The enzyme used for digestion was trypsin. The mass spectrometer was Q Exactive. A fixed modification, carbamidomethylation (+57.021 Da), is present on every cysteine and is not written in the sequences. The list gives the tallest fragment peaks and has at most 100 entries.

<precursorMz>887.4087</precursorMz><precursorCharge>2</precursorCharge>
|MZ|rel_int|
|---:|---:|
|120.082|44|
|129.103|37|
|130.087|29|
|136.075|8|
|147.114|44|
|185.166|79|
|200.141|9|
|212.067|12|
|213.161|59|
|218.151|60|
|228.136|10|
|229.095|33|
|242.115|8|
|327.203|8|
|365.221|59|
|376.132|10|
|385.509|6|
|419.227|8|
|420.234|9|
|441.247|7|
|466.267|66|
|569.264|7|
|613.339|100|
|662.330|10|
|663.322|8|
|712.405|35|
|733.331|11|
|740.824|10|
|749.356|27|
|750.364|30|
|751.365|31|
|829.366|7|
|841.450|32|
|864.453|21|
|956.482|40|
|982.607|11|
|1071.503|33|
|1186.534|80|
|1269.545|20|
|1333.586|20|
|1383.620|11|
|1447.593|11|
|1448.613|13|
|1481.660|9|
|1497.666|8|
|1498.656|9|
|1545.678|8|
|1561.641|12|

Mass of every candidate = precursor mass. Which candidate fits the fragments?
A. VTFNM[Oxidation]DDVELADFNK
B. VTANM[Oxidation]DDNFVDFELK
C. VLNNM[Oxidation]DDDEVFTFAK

It is C, VLNNM[Oxidation]DDDEVFTFAK.

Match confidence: secure, 99%
Identified fragments:
613.339,y5
1186.534,y10
185.166,a2
466.267,y4
218.151,y2
365.221,y3
213.161,b2
120.082,immonium F
147.114,y1
956.482,y8
129.103,y1-H2O
712.405,y6
1071.503,y9
229.095,NN internal
841.450,y7
130.087,y1-NH3
1333.586,y11
1561.641,y13
1383.620,y12-CH4SO
1447.593,y12
228.136,LN internal
376.132,NNM[Oxidation] internal
200.141,y2-H2O
1497.666,y13-CH4SO
327.203,b3
829.366,y14-NH3²⁺
441.247,b4